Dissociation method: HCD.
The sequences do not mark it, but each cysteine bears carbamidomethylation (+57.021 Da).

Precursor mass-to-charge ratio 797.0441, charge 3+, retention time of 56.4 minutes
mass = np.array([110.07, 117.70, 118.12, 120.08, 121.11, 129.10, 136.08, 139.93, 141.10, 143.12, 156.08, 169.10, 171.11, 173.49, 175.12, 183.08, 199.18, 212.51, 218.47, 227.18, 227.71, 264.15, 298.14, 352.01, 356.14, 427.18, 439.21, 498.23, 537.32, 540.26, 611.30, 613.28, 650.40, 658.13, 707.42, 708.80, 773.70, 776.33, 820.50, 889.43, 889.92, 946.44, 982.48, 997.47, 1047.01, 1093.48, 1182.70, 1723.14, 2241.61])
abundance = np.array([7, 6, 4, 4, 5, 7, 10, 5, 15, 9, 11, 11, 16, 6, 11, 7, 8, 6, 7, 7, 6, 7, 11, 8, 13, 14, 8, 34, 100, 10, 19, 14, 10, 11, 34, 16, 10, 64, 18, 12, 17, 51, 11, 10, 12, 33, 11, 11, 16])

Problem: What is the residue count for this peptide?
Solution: The peptide is 21 residues long.

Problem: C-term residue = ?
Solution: The residue is histidine (H).

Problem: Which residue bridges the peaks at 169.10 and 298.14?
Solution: The observed gap, 129.04, agrees with the residue mass of glutamate (E), 129.04.

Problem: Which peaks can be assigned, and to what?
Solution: 156.08 = y1+ +H | 613.28 = y5+ | 776.33 = y6+ +Y | 889.43 = y7+ +L | 946.44 = y8+ +G | 1093.48 = y9+ +M(+15.99) | 889.92 = y15++ | 169.10 = b2+ +AP | 298.14 = b3+ +E | 427.18 = b4+ +E | 611.30 = b6+ +AI | 997.47 = b9+ +WEA | 141.10 = a2+ | 356.14 = internal PEE | 540.26 = internal PEEAI | 110.07 = Imm-H | 136.08 = Imm-Y

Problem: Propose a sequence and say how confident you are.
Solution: APEEAIWEALSVM(+15.99)GLYDGREH
Chance of being right: 0.99

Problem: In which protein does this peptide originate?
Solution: Melanoma-associated antigen 8 (MAGEA8, P43361), residues 219 to 239.

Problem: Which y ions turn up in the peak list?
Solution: y1, y5, y6, y7, y8, y9 and y15.

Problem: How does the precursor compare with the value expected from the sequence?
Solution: m/z calculated: 797.0425. Resulting error: +2.0 ppm.